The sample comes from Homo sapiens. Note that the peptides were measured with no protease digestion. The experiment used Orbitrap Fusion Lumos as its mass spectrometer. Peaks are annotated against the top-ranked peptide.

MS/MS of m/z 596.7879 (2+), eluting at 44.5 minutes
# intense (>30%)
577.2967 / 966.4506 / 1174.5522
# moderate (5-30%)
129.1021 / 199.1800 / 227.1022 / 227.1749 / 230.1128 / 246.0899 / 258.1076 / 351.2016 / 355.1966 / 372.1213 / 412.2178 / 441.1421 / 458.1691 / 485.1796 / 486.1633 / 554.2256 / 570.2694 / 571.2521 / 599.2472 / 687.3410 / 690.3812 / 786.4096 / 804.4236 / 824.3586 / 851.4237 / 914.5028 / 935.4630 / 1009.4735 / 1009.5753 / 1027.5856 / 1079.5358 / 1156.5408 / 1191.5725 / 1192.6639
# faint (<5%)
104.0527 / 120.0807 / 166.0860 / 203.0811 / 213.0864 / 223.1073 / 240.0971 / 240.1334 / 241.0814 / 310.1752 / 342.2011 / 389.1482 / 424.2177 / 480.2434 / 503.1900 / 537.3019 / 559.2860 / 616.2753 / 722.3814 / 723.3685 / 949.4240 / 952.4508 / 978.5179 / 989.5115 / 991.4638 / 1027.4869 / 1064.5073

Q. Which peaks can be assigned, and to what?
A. y_5 577.30, int(PEK) 355.20, y_3 351.20, y_8 935.46, b_5-17 599.25, b_4-17 486.16, y_7-18 786.41, int(MN) 246.09, b_7-18 824.36, y_6 690.38, y_7 804.42, b_2 258.11, b_3-17 372.12, b_9-18 1009.47, b_4-18 485.18, int(PEKG) 412.22, int(PE) 227.10, a_2 230.11, y_2 223.11, y_9 1064.51, b_4 503.19, b_2-18 240.10, y_4 480.24, b_5 616.28, y_5-18 559.29, y_1 166.09, b_2-17 241.08, b_9 1027.49, b_3 389.15, imm. F 120.08, b_8-18 952.45, imm. M 104.05

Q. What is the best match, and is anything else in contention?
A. QEMNIPEKGF
Estimated probability: 99%

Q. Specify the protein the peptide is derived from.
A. Pogo transposable element with KRAB domain (POGK, Q9P215), residues 294 to 303.

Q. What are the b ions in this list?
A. b2, b3, b4, b5 and b9.